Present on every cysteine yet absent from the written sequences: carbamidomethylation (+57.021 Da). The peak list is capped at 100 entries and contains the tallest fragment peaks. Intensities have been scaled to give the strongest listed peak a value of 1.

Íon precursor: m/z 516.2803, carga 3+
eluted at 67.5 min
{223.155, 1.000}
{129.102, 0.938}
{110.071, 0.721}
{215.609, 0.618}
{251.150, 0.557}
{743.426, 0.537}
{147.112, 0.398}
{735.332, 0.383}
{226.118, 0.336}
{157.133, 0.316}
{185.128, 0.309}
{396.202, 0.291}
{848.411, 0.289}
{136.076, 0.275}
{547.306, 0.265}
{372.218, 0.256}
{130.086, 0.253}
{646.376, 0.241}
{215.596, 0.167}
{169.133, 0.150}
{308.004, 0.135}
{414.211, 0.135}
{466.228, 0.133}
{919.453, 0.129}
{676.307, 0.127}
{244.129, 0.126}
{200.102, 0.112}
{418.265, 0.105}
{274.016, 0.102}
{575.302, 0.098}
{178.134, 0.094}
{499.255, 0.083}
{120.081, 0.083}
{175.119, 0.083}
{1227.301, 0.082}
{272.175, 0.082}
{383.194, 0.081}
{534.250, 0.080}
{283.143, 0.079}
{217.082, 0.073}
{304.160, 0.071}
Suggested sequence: HIYFDKPVEGTIK
Probability: 0.99
Mods: none
Chemical formula: C73H111N17O20
Calculated monoisotopic mass: 1545.8191 Da
Precursor mass error: -0.0 ppm
Protein match: NADH dehydrogenase i chain l (NAMH_1414, B9L618)
Order taken from the database: H1-I2, F4-D5, G10-I12
Peaks accounted for: 147.112 is y1, 418.265 is y4, 547.306 is y5, 646.376 is y6, 743.426 is y7, 372.218 is y7^2+, 251.150 is b2, 414.211 is b3, 676.307 is b5, 129.102 is y1-18, 130.086 is y1-17, 396.202 is b3-18, 223.155 is a2, 244.129 is int. DK, 383.194 is int. PVEG, 110.071 is imm(H), 120.081 is imm(F), 136.076 is imm(Y)

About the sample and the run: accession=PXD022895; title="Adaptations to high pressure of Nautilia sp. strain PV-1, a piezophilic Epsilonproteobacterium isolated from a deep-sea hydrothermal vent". The origin of the sample is Nautilia sp. PV-1. Sample conditions: strain: PV-1; material: cells; genome: NZ_CP026530. The digestion used trypsin. The experiment used Q Exactive HF as its mass spectrometer.